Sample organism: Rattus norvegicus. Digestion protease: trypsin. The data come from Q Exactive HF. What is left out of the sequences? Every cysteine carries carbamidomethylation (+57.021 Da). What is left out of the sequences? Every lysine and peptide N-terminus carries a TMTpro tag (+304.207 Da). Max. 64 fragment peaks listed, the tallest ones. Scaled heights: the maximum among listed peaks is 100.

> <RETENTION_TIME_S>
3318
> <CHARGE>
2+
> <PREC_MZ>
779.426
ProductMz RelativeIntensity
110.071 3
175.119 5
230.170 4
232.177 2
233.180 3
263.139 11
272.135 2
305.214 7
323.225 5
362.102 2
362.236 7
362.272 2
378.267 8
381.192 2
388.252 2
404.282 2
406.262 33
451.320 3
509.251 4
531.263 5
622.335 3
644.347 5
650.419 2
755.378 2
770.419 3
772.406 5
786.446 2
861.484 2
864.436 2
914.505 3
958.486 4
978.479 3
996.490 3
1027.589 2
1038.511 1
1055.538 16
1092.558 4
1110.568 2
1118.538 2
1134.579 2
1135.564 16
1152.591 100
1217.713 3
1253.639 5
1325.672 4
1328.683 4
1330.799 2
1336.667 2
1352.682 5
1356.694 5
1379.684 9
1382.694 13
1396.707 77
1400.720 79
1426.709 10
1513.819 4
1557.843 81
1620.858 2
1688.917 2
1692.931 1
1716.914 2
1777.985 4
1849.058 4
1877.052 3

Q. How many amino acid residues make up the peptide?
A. Residue count: 11.

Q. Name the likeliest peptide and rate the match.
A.
1. TPPWQLGGQNR | 99%

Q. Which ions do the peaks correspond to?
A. 175.119 y1; 272.135 y2-17; 305.214 tag ion; 378.267 a1; 381.192 internal PPW; 406.262 b1; 509.251 internal PPWQ; 531.263 y5; 622.335 internal PPWQL; 644.347 y6; 755.378 y7-17; 770.419 p-18(2+); 772.406 y7; 786.446 b4; 914.505 b5; 958.486 y8; 1027.589 b6; 1038.511 y9-17; 1055.538 y9; 1135.564 y10-17; 1152.591 y10; 1557.843 p

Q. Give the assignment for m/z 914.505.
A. Identity of m/z 914.505: b5 - the first 5 residues (TPPWQ), charge 1+.

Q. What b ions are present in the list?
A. b1, b4, b5 and b6.

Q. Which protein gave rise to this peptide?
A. Cytosolic carboxypeptidase 1 (Agtpbp1, A6KAI4), residues 499 to 509.